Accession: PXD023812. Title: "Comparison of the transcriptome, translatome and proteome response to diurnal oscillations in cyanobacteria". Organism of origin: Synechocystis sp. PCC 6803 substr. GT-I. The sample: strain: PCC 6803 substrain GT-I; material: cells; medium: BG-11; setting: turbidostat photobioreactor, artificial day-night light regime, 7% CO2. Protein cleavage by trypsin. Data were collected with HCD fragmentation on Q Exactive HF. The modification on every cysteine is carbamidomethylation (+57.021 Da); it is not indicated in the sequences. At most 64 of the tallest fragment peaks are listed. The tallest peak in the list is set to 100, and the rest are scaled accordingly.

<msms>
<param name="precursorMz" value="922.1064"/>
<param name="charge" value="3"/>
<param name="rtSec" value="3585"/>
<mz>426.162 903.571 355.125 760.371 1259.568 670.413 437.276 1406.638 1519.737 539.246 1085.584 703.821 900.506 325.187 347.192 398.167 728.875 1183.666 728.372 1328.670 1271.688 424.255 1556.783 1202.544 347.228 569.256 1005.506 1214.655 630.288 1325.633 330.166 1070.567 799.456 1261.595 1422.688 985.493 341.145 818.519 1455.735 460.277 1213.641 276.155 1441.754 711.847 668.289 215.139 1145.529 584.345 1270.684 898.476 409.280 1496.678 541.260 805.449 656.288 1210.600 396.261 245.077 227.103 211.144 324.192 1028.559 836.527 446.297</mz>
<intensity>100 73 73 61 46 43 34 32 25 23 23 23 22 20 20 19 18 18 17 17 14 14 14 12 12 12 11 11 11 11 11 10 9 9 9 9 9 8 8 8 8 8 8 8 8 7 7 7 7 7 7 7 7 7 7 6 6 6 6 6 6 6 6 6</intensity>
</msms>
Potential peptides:
* (-17.03)-QENALESPENLDLDQGQTEPLLAEK (0.99)
Chemical formula: C117H186N30O47 | Theoretical neutral mass: 2763.3087 Da | Mass error: -4.1 ppm | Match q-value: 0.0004 | Taxon: Synechocystis sp. | Measured neutral mass: 2763.297 Da | Order taken from the database: Q1-N3, P8-L11, P20-L21, E24-K25
Identified fragments: [(276.16, "y2"), (330.17, "y3-NH3"), (341.15, "int PEN"), (347.19, "y3"), (355.13, "b3"), (398.17, "a4"), (426.16, "b4"), (460.28, "y4"), (539.25, "b5"), (569.26, "int PENLD"), (668.29, "b6"), (670.41, "y6"), (799.46, "y7"), (900.51, "y8"), (1005.51, "y18(2+)"), (1028.56, "y9"), (1085.58, "y10"), (1213.64, "y11"), (1328.67, "y12"), (1441.75, "y13"), (1556.78, "y14")]